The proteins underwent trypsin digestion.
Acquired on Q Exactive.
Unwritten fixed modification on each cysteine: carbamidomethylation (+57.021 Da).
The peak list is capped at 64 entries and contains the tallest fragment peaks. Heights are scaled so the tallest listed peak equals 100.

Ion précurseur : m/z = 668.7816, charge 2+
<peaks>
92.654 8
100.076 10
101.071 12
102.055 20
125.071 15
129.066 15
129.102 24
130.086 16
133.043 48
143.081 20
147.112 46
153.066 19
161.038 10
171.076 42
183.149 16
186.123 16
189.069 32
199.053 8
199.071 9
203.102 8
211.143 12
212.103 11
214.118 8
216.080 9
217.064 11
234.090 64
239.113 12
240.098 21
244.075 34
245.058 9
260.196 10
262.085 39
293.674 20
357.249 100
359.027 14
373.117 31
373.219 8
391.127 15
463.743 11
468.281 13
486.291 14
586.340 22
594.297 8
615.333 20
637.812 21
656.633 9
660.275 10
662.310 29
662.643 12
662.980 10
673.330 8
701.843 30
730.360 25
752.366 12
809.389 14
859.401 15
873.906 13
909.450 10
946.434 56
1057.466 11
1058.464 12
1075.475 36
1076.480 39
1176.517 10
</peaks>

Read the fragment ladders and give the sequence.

The 2+ precursor ion, m/z 668.7816, has neutral mass 1335.549 Da.

Starting from water plus a proton (19.018), the y series reads from the C-terminus:
y1 147.112: +128.094 = K
y2 260.196: +113.084 = L/I
y3 357.249: +97.053 = P
y4 486.291: +129.042 = E
y5 615.333: +129.042 = E
y6 730.360: +115.027 = D
y7 859.401: +129.041 = E
y8 946.434: +87.033 = S
y9 1075.475: +129.041 = E
y10 1176.517: +101.042 = T
Difference between MH+ and the last y ion: 160.04 = C(+57.02)

Take a proton (1.007) as the start and read the b series from the N-terminus:
b2 262.085: +261.078 = a gap that may be C(+57.02) + T, or M(+15.99) + N (this step gives no order)
b3 391.127: +129.042 = E

Peptide: CTESEDEEPIK | calculated mass: 1335.550 Da. These steps cannot tell L from I.

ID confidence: 99%
Matched peaks: y3 (357.249); a2 (234.090); y8 (946.434); a1 (133.043); y1 (147.112); b2 (262.085); y9 isotope (1076.480); y9 (1075.475); b2-H2O (244.075); b3-H2O (373.117); y6 (730.360); y1-H2O (129.102); Imm-E (102.055); y5 (615.333); int PI-CO (183.149); y1-NH3 (130.086); b3 (391.127); y7 (859.401); y4 (486.291); y4-H2O (468.281); y9-H2O isotope (1058.464); int PI (211.143); y9-H2O (1057.466); y10 (1176.517); y2 (260.196)